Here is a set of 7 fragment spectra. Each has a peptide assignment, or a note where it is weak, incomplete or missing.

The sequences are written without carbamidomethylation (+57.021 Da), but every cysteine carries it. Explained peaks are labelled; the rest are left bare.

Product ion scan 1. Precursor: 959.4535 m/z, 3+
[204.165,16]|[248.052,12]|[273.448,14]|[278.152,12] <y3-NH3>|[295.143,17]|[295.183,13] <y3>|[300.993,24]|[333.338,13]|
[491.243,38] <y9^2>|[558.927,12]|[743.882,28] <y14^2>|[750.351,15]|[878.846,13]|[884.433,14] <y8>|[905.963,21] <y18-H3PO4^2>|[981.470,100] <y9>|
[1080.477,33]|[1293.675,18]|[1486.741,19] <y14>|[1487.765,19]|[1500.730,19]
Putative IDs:
#1 AGSNEDPILAPSGT[Phospho]PPPTIPPDETFGGR[Label:13C(6)]: 35%
#2 AGSNEDPILAPS[Phospho]GTPPPTIPPDETFGGR[Label:13C(6)]: 20%

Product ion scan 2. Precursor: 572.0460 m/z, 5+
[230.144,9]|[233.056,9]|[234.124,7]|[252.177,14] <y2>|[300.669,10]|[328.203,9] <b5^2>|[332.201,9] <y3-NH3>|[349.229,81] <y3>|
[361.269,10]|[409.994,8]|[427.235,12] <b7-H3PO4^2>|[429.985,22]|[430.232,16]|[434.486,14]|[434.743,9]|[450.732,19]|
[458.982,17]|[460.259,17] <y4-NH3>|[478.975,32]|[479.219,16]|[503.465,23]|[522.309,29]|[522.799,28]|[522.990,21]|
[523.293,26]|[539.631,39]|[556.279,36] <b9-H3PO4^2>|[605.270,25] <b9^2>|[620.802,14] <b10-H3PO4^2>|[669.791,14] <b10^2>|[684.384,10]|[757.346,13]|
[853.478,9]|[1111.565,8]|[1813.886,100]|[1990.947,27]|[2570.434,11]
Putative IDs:
#1 LHR[Label:13C(6)]IET[Phospho]DEEESCDNAHGDANQPAR[Label:13C(6)]: 90%
PTMs: a heavy SILAC label on R3, phosphorylation on T6 and a heavy SILAC label on R24
Protein: Remodeling and spacing factor 1 (RSF1, Q96T23)

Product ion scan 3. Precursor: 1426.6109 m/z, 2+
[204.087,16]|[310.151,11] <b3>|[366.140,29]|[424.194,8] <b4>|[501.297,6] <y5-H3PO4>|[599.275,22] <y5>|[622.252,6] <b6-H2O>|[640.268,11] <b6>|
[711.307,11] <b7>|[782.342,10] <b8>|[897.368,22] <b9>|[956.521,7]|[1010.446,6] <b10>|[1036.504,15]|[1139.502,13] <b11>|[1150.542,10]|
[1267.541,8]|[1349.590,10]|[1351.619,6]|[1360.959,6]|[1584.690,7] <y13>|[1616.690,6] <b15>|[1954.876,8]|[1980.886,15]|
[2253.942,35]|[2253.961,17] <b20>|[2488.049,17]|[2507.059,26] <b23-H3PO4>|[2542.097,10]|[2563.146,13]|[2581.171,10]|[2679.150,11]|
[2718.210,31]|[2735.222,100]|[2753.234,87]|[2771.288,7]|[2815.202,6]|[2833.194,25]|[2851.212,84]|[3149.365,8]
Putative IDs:
#1 TAHNSEAADLEESFNEHELEPSS[Phospho]PK[Label:2H(4)]: 70%
#2 TAHNSEAADLEESFNEHELEPS[Phospho]SPK[Label:2H(4)]: 25%
Protein: Isoform 2 of PHD finger protein 6 (PHF6, Q8IWS0-2)

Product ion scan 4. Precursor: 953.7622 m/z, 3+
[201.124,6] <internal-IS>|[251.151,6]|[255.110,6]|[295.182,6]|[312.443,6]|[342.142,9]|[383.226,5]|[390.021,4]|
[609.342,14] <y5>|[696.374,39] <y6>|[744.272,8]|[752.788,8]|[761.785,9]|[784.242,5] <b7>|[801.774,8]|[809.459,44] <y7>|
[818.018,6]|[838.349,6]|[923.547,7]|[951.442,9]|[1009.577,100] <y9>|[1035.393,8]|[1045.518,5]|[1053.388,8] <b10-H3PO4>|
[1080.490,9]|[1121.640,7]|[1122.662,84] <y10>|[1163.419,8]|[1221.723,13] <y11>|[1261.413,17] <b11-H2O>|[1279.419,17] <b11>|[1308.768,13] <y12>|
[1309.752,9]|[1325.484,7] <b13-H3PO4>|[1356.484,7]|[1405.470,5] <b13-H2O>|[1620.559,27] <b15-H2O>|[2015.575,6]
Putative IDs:
#1 EDDDGDHSS[Phospho]LQSGQSVISLLSSEELK[Label:2H(4)]: 45%
#2 EDDDGDHS[Phospho]SLQSGQSVISLLSSEELK[Label:2H(4)]: 45%
Protein: Pro-interleukin-16 (IL16, Q14005)

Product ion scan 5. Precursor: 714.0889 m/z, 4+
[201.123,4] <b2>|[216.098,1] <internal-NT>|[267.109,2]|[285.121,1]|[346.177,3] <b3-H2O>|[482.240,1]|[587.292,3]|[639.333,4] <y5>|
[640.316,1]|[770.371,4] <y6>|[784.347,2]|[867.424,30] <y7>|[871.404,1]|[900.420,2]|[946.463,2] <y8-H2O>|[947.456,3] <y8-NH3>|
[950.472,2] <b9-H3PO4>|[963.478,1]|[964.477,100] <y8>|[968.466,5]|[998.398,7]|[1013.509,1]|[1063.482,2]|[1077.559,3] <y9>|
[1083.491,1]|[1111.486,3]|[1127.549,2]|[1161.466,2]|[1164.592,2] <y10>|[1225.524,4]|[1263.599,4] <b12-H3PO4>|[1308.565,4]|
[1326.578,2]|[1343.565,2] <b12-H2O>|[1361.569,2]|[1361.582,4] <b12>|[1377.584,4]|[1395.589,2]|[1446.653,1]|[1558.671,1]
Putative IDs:
#1 LSYPPHSVS[Phospho]PTDINTSLPPMSSFHR[Label:13C(6)]: 70%
#2 LSYPPHS[Phospho]VSPTDINTSLPPMSSFHR[Label:13C(6)]: 15%
Protein: Transcription factor 12 (TCF12, Q99081)

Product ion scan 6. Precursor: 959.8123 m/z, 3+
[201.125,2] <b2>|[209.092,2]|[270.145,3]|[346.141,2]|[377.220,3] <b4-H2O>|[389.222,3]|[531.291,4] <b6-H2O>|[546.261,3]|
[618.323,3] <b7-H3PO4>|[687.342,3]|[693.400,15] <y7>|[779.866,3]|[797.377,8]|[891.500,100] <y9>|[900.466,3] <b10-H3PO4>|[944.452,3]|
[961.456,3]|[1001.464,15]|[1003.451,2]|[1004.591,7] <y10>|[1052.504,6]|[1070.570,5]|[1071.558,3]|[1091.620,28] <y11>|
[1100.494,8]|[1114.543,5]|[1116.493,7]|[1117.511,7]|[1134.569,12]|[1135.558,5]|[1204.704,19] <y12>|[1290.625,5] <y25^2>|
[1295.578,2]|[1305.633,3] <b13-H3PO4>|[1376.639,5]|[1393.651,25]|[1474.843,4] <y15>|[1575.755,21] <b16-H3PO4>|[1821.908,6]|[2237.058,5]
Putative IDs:
#1 VTPPPGS[Phospho]GPQNQYGNVLSLPTPTSGLGR[Label:13C(6)]: 70%
#2 VT[Phospho]PPPGSGPQNQYGNVLSLPTPTSGLGR[Label:13C(6)]: 20%
Protein: B-lymphocyte antigen CD19 (CD19, P15391)

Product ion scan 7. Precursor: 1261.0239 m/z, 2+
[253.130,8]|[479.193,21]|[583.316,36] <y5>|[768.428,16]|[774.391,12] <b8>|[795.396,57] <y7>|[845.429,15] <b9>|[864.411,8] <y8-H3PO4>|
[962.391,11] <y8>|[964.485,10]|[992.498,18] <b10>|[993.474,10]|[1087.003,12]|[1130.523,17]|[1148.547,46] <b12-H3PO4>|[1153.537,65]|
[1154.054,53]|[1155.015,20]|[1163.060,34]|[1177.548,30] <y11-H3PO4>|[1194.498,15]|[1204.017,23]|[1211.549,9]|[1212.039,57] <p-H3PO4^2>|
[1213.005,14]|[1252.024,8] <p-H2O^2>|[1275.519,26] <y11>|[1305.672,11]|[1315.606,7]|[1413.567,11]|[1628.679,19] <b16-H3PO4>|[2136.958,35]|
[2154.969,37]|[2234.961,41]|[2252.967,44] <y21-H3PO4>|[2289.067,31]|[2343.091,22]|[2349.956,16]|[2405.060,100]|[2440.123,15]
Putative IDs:
#1 GLPNGPTHAFSS[Phospho]PSES[Phospho]PDSTVDR[Label:13C(6)]: 70%
#2 GLPNGPTHAFS[Phospho]SPSES[Phospho]PDSTVDR[Label:13C(6)]: 20%
Protein: Ankyrin repeat domain-containing protein 50 (ANKRD50, Q9ULJ7)

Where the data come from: The sample comes from Homo sapiens. Cleaved with trypsin. Acquired on Q Exactive HF-X. Processing: isotope clusters collapsed and converted to charge 1; other peaks left as measured.